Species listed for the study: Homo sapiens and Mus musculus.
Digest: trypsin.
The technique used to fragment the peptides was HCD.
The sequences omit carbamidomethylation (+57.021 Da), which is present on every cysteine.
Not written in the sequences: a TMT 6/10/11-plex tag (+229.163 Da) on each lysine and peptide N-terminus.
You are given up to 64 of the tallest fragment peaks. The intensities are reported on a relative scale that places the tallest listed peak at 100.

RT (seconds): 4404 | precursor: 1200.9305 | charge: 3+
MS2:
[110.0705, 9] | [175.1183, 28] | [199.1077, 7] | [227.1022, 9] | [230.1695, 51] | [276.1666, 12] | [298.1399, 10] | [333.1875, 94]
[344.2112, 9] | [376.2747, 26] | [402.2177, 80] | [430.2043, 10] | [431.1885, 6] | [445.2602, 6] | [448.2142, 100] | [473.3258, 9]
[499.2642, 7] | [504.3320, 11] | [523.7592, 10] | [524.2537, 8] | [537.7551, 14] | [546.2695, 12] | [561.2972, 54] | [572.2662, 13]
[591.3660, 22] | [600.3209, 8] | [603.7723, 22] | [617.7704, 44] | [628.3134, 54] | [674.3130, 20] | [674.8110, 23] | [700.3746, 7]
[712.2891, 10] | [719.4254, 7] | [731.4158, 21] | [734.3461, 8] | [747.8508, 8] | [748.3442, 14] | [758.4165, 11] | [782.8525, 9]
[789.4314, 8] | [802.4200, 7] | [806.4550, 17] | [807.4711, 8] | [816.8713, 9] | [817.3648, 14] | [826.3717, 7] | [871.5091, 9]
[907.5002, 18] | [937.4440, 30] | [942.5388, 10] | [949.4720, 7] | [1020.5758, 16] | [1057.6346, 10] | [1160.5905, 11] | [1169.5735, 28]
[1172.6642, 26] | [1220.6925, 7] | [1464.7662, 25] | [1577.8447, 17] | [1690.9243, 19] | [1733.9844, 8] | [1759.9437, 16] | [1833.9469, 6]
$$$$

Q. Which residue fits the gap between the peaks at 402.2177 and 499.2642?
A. Observed difference: 97.0465. Matching residue: proline (P). Residue mass: 97.0528.

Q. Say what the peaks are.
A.
376.27 y1 +K
504.33 y2 +Q
591.37 y3 +S
719.43 y4 +Q
806.46 y5 +S
907.50 y6 +T
1020.58 y7 +L
1220.69 y9 +SL
402.22 b2 +GD
499.26 b3 +P
628.31 b4 +E
937.44 b7 +PPD
537.76 b8^2+ +H
617.77 b9^2+ +C
674.31 b10^2+ +L
747.85 b11^2+ +F
789.43 y5-NH3
600.32 a4
298.14 internal PEA
431.19 internal SQSQ
110.07 imm. H
230.17 whole tag
674.81 b10^2+ isotope

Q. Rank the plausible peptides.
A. GDPEPPDHCLFSSVPEASTQSLLTSQSQK
Posterior probability: 99%